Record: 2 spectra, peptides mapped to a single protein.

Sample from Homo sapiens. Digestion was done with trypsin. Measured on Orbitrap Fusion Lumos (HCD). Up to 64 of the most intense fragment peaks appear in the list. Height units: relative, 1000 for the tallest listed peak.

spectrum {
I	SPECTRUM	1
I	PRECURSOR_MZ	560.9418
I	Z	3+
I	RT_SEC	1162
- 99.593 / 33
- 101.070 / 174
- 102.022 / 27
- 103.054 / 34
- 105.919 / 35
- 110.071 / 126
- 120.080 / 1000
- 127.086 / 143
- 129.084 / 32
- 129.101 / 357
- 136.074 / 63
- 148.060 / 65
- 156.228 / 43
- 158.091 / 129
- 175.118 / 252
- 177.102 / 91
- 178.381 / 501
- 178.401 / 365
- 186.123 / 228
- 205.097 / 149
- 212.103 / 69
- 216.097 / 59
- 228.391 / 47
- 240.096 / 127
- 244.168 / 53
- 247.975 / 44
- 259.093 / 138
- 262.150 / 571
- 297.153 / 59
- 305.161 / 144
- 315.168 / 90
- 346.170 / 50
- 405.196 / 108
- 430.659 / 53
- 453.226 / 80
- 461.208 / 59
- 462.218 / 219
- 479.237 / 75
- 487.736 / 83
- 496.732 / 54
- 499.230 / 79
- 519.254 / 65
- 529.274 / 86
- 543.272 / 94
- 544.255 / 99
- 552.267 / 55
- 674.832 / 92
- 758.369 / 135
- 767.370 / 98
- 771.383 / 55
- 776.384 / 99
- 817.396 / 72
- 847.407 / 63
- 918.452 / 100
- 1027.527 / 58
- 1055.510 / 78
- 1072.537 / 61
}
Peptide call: FGQGVHHAASQVGKEE
Chance of being right: 99%
Identified fragments:
immonium Q: 101.070
immonium H: 110.071
immonium F: 120.080
y1: 148.060
a2: 177.102
GK internal: 186.123
b2: 205.097
SQ internal: 216.097
y2-18: 259.093
SQV-18 internal: 297.153
a3: 305.161
SQV internal: 315.168
y3: 405.196
b9^2+: 453.226
y4: 462.218
b10-18^2+: 487.736
b10^2+: 496.732
y10-18^2+: 519.254
y5-18: 543.272
y5-17: 544.255
y13^2+: 674.832
y7-18: 758.369
b15^2+: 767.370
y7: 776.384
y8: 847.407
y9: 918.452
y10: 1055.510

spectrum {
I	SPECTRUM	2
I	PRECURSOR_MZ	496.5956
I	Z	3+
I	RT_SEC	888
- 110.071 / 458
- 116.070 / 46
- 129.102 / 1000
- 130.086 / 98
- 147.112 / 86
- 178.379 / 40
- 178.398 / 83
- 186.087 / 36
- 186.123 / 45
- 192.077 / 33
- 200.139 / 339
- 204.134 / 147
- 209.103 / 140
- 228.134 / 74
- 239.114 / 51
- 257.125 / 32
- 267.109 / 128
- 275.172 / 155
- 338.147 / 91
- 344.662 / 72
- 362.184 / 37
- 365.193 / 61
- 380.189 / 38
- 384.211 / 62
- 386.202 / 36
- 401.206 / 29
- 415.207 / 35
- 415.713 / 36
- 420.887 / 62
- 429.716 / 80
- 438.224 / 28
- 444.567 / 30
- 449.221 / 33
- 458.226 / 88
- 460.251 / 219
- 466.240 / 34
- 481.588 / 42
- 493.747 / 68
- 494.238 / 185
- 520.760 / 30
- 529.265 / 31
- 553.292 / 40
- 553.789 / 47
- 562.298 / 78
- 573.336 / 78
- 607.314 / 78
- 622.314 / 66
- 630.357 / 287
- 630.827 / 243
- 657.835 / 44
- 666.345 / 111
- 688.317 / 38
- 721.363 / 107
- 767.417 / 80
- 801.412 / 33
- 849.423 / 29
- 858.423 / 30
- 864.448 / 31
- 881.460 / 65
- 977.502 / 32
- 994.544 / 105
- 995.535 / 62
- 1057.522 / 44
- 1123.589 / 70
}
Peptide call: (cam)-VAHEINHGIGQAGK
Chance of being right: 85%
Identified fragments:
immonium H: 110.071
a1: 129.102
y1-17: 130.086
y1: 147.112
GQ internal: 186.087
y2-18: 186.123
a2: 200.139
y2: 204.134
AH internal: 209.103
b2: 228.134
HE-28 internal: 239.114
GQA internal: 257.125
HE internal: 267.109
y3: 275.172
AHE internal: 338.147
b3: 365.193
y8^2+: 384.211
y4-17: 386.202
y12^3+: 420.887
b7^2+: 429.716
y13^3+: 444.567
b8-18^2+: 449.221
b8^2+: 458.226
y5: 460.251
a4: 466.240
b4: 494.238
y11-18^2+: 553.292
y11-17^2+: 553.789
y11^2+: 562.298
y6: 573.336
y12-17^2+: 622.314
y7: 630.357
y12^2+: 630.827
y13-17^2+: 657.835
y13^2+: 666.345
b6: 721.363
y8: 767.417
b7: 858.423
y9: 881.460
y10: 994.544
y11: 1123.589

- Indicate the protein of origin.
  Suprabasin (SBSN, Q6UWP8).

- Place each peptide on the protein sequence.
  VAHEINHGIGQAGK (97-110), FGQGVHHAASQVGKEE (386-401).

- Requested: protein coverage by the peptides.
  5% of the protein: 30 of 590 residues.